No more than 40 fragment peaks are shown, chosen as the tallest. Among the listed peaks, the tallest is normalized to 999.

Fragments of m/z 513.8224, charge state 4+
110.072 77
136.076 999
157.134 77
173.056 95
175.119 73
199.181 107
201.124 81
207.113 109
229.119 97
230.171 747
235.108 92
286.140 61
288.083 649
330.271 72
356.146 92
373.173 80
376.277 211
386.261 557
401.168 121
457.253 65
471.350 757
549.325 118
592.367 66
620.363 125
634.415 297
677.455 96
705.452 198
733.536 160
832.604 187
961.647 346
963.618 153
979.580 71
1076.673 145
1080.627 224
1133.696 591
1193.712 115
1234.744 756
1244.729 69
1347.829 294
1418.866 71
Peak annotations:
136.08: immonium Y
173.06: int. GD
201.12: int. EV-CO
207.11: int. YA-CO
229.12: int. EV
230.17: cleaved tag
235.11: int. YA
376.28: y1
401.17: int. GDEV
471.35: b2
592.37: int. K(tmt)YA
634.42: b3
677.46: a4
705.45: b4
733.54: y2
832.60: y3
961.65: y4
1076.67: y5
1133.70: y6
1234.74: y7
1347.83: y8
1418.87: y9
Proposed sequence: LK(tmt)YALTGDEVK(tmt)K(tmt)
Reliability: 99%
Competing matches: none in contention
Modified residues: a TMT 6/10/11-plex tag on K2, a TMT 6/10/11-plex tag on K11 and a TMT 6/10/11-plex tag on K12
Share of listed intensity explained: 70%
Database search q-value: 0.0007
Residues whose order the peaks leave open: L1-K2

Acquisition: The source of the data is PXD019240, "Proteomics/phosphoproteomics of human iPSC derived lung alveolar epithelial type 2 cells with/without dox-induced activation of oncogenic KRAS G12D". The sample was prepared from Homo sapiens. The digestion used trypsin. Instrument for these spectra: Q Exactive HF-X. Multiply charged fragments may be listed at their singly charged m/z, since the data were charge-deconvoluted.